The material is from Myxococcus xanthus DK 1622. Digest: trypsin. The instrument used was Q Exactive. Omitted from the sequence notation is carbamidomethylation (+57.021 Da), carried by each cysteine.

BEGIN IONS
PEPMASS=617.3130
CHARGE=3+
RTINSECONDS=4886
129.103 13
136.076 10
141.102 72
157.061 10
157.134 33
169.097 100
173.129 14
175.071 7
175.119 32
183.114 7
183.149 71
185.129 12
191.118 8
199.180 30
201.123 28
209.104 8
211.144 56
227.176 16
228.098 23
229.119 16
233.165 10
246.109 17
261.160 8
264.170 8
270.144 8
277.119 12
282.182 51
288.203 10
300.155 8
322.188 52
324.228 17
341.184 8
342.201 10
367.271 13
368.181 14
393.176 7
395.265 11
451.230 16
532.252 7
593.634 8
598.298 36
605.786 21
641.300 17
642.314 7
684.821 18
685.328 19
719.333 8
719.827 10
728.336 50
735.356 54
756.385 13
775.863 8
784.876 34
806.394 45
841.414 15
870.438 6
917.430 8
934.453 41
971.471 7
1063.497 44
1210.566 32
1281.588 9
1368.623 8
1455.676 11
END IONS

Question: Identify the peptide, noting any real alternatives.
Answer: APLLSSAFEQAHFEFR
Assignment confidence: confident, 99%

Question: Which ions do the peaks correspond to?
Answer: 141.10 [a2], 157.06 [int SS-18], 169.10 [b2], 173.13 [int LS-28], 175.07 [int SS], 175.12 [y1], 183.11 [int LS-18], 183.15 [int PL-28], 199.18 [int LL-28], 201.12 [int LS], 209.10 [int AH], 211.14 [int PL], 227.18 [int LL], 228.10 [int SSA-18], 246.11 [int SSA], 264.17 [b3-18], 277.12 [int FE], 282.18 [b3], 322.19 [y2], 324.23 [int PLL], 367.27 [a4], 368.18 [y5^2+], 393.18 [int SSAF], 395.27 [b4], 451.23 [y3], 532.25 [y8^2+], 593.63 [y15^3+], 598.30 [y4], 605.79 [y9^2+], 641.30 [y10^2+], 684.82 [y11^2+], 685.33 [y11^2+ isotope], 719.33 [y12-18^2+], 719.83 [y12-17^2+], 728.34 [y12^2+], 735.36 [y5], 784.88 [y13^2+], 806.39 [y6], 841.41 [y14^2+], 917.43 [y7-17], 934.45 [y7], 1063.50 [y8], 1210.57 [y9], 1368.62 [y11], 1455.68 [y12]